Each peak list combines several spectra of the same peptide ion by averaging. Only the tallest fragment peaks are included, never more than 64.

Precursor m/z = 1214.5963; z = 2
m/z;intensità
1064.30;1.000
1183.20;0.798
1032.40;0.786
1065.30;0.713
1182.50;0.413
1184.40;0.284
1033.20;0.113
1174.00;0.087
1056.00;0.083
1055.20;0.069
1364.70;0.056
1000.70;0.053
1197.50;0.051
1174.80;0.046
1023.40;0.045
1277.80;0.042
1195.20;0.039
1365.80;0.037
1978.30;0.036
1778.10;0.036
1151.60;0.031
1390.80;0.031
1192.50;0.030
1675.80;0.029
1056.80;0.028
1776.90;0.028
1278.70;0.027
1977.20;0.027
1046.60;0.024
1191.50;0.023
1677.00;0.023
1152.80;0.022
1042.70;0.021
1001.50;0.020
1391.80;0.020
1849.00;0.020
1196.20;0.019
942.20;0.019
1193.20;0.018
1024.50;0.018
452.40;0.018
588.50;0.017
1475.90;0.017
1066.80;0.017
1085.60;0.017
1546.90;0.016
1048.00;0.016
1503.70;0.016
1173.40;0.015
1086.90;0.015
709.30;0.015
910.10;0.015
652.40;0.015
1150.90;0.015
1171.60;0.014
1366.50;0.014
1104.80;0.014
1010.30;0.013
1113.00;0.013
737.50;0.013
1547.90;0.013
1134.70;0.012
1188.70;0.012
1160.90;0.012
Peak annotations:
* 1277.80 = y12+
* 1390.80 = y13+ +L
* 1064.30 = y19++
* 709.30 = b5+
* 1151.60 = b9+
* 1364.70 = b11+ +GR
* 1776.90 = b15+
* 1977.20 = b17+ +AE
* 1046.60 = y10-H2O+
* 1055.20 = y19-H2O++
* 1278.70 = y12+ isotope
* 1365.80 = b11+ isotope
* 1391.80 = y13+ isotope
* 1778.10 = b15+ isotope
* 1978.30 = b17+ isotope
Candidates, best first:
- WDPFYSEILGRPTTLAETM(+15.99)GK (probable, 90%)
Modified residues: oxidation on M19; Molecular formula: C110H166N26O34S; Monoisotopic mass: 2427.1780 Da; Matched intensity: 26%; From protein: UDP-glucuronosyltransferase 2B17 (Ugt2b17, P08542); Position in protein: 233-253; Stretches of unproven order: W1-D2, P3-Y5, S6-I8, G10-R11, P12-L15, A16-E17, T18-K21

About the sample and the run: Species sampled: Rattus norvegicus. The experiment used CID for fragmentation. Fragment tolerance: 0.5 m/z.